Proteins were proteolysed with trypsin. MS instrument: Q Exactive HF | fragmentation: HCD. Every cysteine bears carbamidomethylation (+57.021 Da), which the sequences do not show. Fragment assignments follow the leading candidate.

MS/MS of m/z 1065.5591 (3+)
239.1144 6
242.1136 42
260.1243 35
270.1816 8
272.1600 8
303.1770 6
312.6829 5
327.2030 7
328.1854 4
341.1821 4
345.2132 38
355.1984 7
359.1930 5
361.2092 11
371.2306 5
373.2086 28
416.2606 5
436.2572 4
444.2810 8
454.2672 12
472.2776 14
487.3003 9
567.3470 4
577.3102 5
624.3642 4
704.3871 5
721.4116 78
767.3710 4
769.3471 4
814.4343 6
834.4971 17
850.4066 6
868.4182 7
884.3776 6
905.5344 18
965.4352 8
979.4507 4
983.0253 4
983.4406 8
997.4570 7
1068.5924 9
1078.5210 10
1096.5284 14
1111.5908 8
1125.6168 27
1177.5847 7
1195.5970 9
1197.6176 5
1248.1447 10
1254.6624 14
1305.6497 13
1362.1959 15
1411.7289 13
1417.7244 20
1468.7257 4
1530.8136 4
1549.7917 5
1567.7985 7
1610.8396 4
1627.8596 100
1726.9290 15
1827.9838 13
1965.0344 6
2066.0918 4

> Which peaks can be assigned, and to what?
239.11: int(TH)
242.11: b3-H2O
260.12: b3
270.18: int(GIV)
272.16: int(TGI)
303.18: y2
312.68: y5(2+)
328.19: int(VLD)
345.21: a4
355.20: b4-H2O
361.21: y6(2+)
371.23: int(TGIV)
373.21: b4
416.26: y3
444.28: a5
454.27: b5-H2O
472.28: b5
487.30: y4
567.35: b6-H2O
624.36: y5
704.39: y6-NH3
721.41: y6
814.43: y14(2+)
834.50: y7
905.53: y8
983.03: y17(2+)
1068.59: y9
1111.59: y20(2+)
1125.62: y10
1197.62: y22(2+)
1248.14: y23(2+)
1254.66: y11
1305.65: y24(2+)
1362.20: y25(2+)
1411.73: y26(2+)
1417.72: y12
1468.73: b15
1530.81: y13
1549.79: b16-H2O
1567.80: b16
1610.84: y14-NH3
1627.86: y14
1726.93: y15
1827.98: y16
1965.03: y17
2066.09: y18

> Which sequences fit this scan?
TTGIVLDTGDGVTHTVPIYEGYALPHAIQR - almost certain, 99%

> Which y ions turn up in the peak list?
y2, y3, y4, y5, y6, y7, y8, y9, y10, y11, y12, y13, y14, y15, y16, y17, y18, y20, y22, y23, y24, y25 and y26.

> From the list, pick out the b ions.
b3, b4, b5, b15 and b16.

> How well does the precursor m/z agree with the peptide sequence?
Theoretical m/z = 1065.5542, thus error = +4.6 ppm.